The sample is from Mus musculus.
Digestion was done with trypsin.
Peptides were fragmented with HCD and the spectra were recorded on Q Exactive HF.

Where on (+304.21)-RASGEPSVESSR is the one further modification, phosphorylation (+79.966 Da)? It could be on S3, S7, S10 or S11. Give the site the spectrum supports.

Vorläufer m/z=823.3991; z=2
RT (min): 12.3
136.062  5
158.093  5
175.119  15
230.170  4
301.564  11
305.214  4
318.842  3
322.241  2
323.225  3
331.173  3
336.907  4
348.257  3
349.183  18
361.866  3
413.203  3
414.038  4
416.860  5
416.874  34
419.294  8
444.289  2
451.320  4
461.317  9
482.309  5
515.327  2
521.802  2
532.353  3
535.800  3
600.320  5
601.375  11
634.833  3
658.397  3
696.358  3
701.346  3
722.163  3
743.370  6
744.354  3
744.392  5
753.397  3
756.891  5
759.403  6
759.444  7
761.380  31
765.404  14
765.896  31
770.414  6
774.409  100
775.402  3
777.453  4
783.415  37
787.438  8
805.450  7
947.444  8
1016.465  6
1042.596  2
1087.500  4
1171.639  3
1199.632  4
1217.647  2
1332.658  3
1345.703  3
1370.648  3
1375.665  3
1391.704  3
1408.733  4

The site turns out to be S3: (+304.21)-RAS(+79.97)GEPSVESSR. A fit to y_7 at 761.380 and y_9 at 947.444 is obtained with S3 and not with S7. On the basis of y_3 at 349.183, y_7 at 761.380 and y_9 at 947.444, the site that fits is S3, not S10. With the modification on S3 there is a fit to y_3 at 349.183, y_7 at 761.380 and y_9 at 947.444; with it on S11 there is not.

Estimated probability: 99%
What each peak is: 158.093 = y_1-NH3, 175.119 = y_1, 305.214 = tag ion, 331.173 = y_3-H2O, 349.183 = y_3, 413.203 = int(EPSV), 461.317 = b_1, 515.327 = b_2-NH3, 532.353 = b_2, 535.800 = b_8-H3PO4++, 600.320 = b_9-H3PO4++, 601.375 = b_3-H3PO4, 658.397 = b_4-H3PO4, 743.370 = y_7-H2O, 744.354 = y_7-NH3, 761.380 = y_7, 774.409 = p-H3PO4++, 787.438 = b_5-H3PO4, 947.444 = y_9, 1016.465 = y_10-H3PO4, 1087.500 = y_11-H3PO4, 1199.632 = b_9-H3PO4